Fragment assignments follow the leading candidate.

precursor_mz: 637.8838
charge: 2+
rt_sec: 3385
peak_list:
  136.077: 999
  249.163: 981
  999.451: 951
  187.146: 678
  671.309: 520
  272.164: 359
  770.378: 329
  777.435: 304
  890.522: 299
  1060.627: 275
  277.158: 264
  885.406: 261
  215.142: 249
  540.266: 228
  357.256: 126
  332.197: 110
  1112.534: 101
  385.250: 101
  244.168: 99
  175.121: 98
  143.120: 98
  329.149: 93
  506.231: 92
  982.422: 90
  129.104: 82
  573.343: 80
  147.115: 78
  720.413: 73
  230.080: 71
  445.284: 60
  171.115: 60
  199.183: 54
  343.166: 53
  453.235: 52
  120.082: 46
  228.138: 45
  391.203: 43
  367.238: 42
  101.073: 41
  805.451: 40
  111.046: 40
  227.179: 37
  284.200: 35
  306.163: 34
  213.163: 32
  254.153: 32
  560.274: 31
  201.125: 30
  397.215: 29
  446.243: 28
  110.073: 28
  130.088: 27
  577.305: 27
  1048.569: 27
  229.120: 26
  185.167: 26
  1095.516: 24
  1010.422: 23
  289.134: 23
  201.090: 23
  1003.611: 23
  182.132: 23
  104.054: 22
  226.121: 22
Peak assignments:
y1 +K: 147.115
y3 +GQ: 332.197
y4 +I: 445.284
y6 +GA: 573.343
y7 +F: 720.413
y8 +G: 777.435
y9 +I: 890.522
y10 +I: 1003.611
y11 +G: 1060.627
b2 +TI: 215.142
b3 +G: 272.164
b4 +I: 385.250
y1-H2O: 129.104
y1-NH3: 130.088
b3-H2O: 254.153
b4-H2O: 367.238
a2: 187.146
a3: 244.168
a4: 357.256
int. IGI: 284.200
immonium Q: 101.073
immonium F: 120.082
Assignment: TIGIIGFGAIGQK
Probability correct: 99%
PTMs: none; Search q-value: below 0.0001; From protein: Hydroxyacid dehydrogenase (KII88_01890, A0AB35FXJ3); Precursor neutral mass: 1273.753 Da; Residues the ladder does not order: T1-I2, G8-A9, G11-Q12

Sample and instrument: Sample details: material: bacterial cells; medium: meat simulation medium; time: exponential growth phase. The proteins had been digested by trypsin. MS2 spectra: HCD, acquired on Q Exactive HF-X.